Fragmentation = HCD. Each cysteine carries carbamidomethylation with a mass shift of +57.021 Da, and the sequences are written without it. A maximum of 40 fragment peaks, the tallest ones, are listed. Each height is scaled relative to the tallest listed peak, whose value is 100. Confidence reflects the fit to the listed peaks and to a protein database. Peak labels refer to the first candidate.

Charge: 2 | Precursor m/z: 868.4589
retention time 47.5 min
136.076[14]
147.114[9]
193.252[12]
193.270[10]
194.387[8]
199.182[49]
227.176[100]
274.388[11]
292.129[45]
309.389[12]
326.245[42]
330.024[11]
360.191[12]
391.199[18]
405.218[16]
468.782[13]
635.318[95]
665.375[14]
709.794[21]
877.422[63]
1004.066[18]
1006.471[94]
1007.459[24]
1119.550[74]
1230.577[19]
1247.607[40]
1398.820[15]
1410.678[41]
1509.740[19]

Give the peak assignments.
635.318  y5
877.422  y7
1006.471  y8
1119.550  y9
1247.607  y10
1410.678  y11
1509.740  y12
227.176  b2
326.245  b3
1230.577  y10-NH3
199.182  a2
292.129  internal YQ
391.199  internal VYQ
405.218  internal YQL
136.076  Imm-Y

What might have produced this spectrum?
* LIVYQLENQPSEFR (secure)

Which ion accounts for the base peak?
The ion at m/z 227.176 is b2, corresponding to the first 2 residues (LI), charge 1+.